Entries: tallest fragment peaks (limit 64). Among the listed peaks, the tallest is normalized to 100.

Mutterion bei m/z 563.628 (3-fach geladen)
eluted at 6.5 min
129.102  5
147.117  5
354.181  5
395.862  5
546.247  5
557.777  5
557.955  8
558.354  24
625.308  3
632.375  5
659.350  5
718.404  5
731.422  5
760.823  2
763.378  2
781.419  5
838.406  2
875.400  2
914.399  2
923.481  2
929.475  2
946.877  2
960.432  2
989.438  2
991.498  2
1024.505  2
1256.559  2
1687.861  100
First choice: GADKPTHNHVGEVSLK (prob. 0.90)
Monoisotopic mass: 1687.8642 Da
Intensity explained: 16%
Bond coverage: 4 of 15
Order not shown by the fragments: G1-K4, P5-H7, N8-H9, V10-G11, E12-K16
Interpreted peaks: 129.102 (y_1-H2O), 354.181 (b_7^2), 557.777 (b_11^2), 557.955 (p-NH3^3), 659.350 (y_12^2), 731.422 (y_7), 763.378 (b_15-NH3^2)

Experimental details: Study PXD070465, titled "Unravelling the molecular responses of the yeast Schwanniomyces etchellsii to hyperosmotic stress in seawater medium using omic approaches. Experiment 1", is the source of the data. Experimental condition: organism: Schwanniomyces etchellsii; strain: CECT 11406; material: yeast cells. The digestion used trypsin. Mass spectrometer: TripleTOF 6600+.